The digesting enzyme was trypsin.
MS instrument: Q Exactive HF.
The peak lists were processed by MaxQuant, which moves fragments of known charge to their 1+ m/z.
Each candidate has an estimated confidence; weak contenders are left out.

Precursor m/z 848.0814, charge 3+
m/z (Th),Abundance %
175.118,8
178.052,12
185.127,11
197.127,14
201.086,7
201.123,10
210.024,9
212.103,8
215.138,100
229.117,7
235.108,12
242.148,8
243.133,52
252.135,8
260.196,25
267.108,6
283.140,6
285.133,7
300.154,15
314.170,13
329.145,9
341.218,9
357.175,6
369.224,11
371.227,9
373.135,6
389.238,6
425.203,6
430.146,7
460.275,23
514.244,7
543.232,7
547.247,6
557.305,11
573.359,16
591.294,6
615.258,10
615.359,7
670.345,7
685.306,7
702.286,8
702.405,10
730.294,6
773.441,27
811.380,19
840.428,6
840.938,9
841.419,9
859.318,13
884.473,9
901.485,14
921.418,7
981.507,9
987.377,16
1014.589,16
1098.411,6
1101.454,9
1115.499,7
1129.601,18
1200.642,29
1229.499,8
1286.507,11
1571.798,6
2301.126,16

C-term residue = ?
Lysine, written K.

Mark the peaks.
185.127 internal-IA; 201.086 internal-AQ(deam); 201.123 internal-DL-CO; 215.138 a2; 229.117 internal-DL; 242.148 internal-QI; 243.133 b2; 260.196 y2; 267.108 internal-HE; 285.133 internal-FH; 300.154 b3; 314.170 internal-AQ(deam)I; 329.145 internal-QAQ(deam); 357.175 internal-DLQ; 371.227 y3-H2O; 373.135 internal-EGDA; 389.238 y3; 460.275 y4; 573.359 y5; 615.258 b11++; 702.405 y6; 773.441 y7; 884.473 y8-NH3; 901.485 y8; 1014.589 y9; 1101.454 b10; 1129.601 y10; 1200.642 y11; 1229.499 b11

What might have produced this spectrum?
LEGDASDFHEQIADLQAQ(deam)IAELK
Probability: 98%
Not ruled out: n/a

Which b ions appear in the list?
b2, b3, b10 and b11.